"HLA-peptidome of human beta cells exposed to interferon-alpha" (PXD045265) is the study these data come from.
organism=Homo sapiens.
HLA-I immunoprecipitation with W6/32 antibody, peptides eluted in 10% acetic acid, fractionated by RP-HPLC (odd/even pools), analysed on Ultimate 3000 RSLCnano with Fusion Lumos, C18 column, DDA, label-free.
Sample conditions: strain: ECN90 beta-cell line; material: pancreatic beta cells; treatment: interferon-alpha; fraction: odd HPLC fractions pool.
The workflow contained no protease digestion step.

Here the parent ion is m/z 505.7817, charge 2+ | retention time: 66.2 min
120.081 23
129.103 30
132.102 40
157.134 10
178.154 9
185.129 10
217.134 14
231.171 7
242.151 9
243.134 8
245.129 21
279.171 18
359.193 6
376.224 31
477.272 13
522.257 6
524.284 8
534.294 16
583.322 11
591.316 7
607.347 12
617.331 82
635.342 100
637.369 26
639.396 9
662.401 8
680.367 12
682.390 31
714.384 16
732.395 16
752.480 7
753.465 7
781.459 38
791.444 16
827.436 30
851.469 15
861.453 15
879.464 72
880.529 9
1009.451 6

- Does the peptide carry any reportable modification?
  None to report.

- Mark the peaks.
  132.102 → y1 +I
279.171 → y2 +F
376.224 → y3 +P
477.272 → y4 +T
534.294 → b4
635.342 → b5 +T
732.395 → b6 +P
879.464 → b7 +F
617.331 → b5-H2O
714.384 → b6-H2O
861.453 → b7-H2O
607.347 → a5
851.469 → a7
217.134 → internal PF-CO
245.129 → internal PF
120.081 → immonium F

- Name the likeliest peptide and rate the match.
  KEYITPFI, 99%

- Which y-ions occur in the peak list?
  y1, y2, y3 and y4.